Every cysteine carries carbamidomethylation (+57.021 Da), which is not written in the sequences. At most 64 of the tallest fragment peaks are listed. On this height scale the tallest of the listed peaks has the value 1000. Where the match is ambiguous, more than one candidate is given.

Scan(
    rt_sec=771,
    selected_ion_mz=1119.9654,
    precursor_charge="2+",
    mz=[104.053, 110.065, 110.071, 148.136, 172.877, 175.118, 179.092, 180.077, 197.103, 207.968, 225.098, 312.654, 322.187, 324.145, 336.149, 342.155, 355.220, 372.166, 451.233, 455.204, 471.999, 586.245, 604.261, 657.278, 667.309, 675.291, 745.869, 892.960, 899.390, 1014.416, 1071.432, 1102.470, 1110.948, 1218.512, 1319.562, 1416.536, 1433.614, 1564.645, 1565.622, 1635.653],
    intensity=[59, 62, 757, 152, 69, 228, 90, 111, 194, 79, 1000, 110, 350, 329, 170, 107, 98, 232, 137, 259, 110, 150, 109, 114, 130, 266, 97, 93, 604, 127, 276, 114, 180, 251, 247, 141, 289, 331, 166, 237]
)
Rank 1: HSFTMAMNAFGEM[Oxidation]TSEEFR
Confidence: 0.98
Alternatives: none close
PTMs: oxidation on M13
Molecular formula: C95H139N25O32S3
Intensity explained: 61%
Cleavages seen: 10 of 18
Measured neutral mass: 2237.916 Da
Residues the ladder does not order: H1-S2, T4-M5, A9-T14, S15-E16
Explained peaks:
175.118 → y1
322.187 → y2
451.233 → y3
667.309 → y5
1319.562 → y11
1433.614 → y12
1564.645 → y13
1635.653 → y14
225.098 → b2
372.166 → b3
604.261 → b5
675.291 → b6
455.204 → b4-H2O
586.245 → b5-H2O
657.278 → b6-H2O
197.103 → a2
1110.948 → prec-H2O 2+
104.053 → imm(M)
110.071 → imm(H)

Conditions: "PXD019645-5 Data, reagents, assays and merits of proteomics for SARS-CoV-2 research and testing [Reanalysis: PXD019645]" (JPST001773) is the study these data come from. Deep-scale proteomes of cell line models used in SARS-CoV-2 research (Calu-3, Caco-2, ACE2-transfected A549, Vero E6) and proteome changes upon viral infection of Vero E6 cells, reanalysed here. Cell lysate digested and fractionated offline (about 48 fractions); fractions analysed by LC-MS/MS on an Orbitrap Fusion Lumos, processed with MaxQuant. Digestion: trypsin. The mass spectrometer used for acquisition was Orbitrap Fusion Lumos.